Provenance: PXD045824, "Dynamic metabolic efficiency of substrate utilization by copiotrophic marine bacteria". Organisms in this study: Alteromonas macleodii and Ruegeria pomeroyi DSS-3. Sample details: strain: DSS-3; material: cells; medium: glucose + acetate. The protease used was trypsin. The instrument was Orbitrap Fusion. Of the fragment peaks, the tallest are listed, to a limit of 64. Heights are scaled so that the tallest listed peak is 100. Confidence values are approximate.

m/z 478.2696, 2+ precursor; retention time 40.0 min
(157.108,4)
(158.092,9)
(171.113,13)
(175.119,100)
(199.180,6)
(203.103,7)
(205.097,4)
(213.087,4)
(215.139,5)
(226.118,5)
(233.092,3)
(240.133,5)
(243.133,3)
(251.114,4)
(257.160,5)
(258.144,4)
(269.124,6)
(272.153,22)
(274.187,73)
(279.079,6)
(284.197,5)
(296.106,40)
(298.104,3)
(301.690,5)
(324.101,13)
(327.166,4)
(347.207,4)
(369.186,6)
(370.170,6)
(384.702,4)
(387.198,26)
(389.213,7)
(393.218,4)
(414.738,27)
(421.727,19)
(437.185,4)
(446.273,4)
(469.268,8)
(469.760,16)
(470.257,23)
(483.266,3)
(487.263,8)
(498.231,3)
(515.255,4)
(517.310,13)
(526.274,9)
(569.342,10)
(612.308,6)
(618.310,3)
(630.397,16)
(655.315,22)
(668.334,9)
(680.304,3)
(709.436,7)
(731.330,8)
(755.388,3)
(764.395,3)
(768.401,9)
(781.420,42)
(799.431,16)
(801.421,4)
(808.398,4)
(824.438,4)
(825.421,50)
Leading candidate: IGIERPDR
Probability correct: 0.99
Runners-up: none in contention
Modified residues: none; Molecular formula: C40H70N14O13; Intensity explained: 52%; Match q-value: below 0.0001; Protein match: FAD:protein FMN transferase (apbE, Q5LLK1); Residues: 236-243; Protein's organism: Ruegeria pomeroyi; Precursor neutral mass: 954.525 Da; Residues the ladder does not order: P6-D7
Fragment assignments: 157.108 y1-18; 158.092 y1-17; 171.113 b2; 175.119 y1; 213.087 int(PD); 215.139 int(IE-28); 243.133 int(IE); 272.153 y4^2; 284.197 b3; 369.186 y3-18; 370.170 y3-17; 384.702 y6-17^2; 387.198 y3; 393.218 y6^2; 421.727 y7^2; 469.268 p-18^2; 469.760 p-17^2; 498.231 int(ERPD); 526.274 y4-17; 569.342 b5; 655.315 y5-17; 764.395 b7-17; 768.401 y6-17; 781.420 b7; 824.438 y7-18; 825.421 y7-17
Another precursor seems to contribute: C[Carbamidomethyl]YIKDVR/2 at m/z 477.25, with 274.187 y2; 324.101 b2; 389.213 y3; 437.185 b3; 517.310 y4; 630.397 y5; 680.304 b5